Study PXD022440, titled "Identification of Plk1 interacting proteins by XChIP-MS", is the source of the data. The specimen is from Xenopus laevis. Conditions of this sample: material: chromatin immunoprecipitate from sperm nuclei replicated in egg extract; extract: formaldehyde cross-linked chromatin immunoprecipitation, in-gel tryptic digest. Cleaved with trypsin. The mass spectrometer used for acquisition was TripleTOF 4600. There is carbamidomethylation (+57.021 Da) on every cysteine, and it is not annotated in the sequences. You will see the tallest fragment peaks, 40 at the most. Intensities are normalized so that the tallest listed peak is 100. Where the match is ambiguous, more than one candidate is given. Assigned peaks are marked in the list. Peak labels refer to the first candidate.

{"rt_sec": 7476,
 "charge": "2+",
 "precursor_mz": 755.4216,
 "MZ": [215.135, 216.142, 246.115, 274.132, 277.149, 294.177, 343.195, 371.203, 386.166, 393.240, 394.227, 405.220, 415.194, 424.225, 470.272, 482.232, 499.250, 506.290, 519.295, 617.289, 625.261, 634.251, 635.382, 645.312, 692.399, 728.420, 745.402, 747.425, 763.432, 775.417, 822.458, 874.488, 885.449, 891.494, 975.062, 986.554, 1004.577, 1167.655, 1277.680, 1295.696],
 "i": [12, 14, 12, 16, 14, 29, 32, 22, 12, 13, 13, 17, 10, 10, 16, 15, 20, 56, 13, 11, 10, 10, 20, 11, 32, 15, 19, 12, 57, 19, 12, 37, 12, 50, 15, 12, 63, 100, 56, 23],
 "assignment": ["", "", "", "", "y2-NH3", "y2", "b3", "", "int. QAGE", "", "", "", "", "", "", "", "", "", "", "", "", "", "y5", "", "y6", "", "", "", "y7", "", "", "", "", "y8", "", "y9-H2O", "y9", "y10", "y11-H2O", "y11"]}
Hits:
* TLQYLQAGEIVFK | 0.99
Modified residues: none
Formula: C71H112N16O20
Monoisotopic mass: 1508.8239 Da
Intensity explained: 53%
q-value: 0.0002